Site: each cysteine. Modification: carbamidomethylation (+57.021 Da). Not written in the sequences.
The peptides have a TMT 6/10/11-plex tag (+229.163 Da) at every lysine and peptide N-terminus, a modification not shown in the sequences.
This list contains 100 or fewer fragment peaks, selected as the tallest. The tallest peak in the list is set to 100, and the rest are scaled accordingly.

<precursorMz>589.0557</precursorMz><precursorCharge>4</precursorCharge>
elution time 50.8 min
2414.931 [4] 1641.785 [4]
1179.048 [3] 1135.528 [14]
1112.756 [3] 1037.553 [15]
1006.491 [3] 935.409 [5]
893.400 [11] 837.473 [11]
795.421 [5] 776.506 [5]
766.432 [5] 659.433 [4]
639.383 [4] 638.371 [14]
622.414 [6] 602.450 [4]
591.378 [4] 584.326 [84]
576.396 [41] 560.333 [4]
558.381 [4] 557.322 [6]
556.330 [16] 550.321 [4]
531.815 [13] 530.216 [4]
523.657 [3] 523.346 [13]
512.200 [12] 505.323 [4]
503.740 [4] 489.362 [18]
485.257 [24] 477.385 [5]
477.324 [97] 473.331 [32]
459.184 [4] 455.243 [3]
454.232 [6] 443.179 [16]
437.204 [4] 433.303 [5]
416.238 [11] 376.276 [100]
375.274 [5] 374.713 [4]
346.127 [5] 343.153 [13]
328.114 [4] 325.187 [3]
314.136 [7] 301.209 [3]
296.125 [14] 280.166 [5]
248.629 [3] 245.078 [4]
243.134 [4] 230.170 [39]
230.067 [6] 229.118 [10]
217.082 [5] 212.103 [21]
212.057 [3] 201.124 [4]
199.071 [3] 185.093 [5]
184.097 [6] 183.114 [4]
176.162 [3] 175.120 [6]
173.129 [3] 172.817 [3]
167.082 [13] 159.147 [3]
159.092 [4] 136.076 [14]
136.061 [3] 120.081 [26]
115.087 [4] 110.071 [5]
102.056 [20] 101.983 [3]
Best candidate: ADS[Phospho]VPNLEPSEESLVTK [very high, 99%]
Formula: C93[13C]8H168N21[15N]2O38P; Mass error: +3.0 ppm; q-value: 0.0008; Organism: Mus musculus; Neutral mass: 2352.194 Da; Order not fixed by the main ion series: S3-N6, P9-E12, S13-L14
Fragment ions: 376.276: y1; 477.324: y2; 576.396: y3; 776.506: y5; 301.209: b1; 416.238: b2; 893.400: b6; 1006.491: b7; 1135.528: b8; 558.381: y3-H2O; 485.257: b3-H3PO4; 584.326: b4-H3PO4; 795.421: b6-H3PO4; 1037.553: b8-H3PO4; 167.082: PS-H2O internal; 173.129: SL-CO internal; 183.114: SL-H2O internal; 185.093: PS internal; 199.071: SE-H2O internal; 201.124: SL internal; 212.103: PN internal; 217.082: SE internal; 243.134: LE internal; 296.125: EPS-H2O internal; 314.136: EPS internal; 325.187: PNL internal; 328.114: SEE-H2O internal; 346.127: SEE internal; 443.179: EPSE internal; 454.232: PNLE internal; 530.216: PSEES internal; 102.056: immonium E; 230.170: cleaved tag

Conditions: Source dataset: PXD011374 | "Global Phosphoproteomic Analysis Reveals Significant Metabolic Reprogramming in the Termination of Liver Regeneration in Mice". Sample: Mus musculus. Enzyme: trypsin. Measured on Q Exactive Plus (HCD).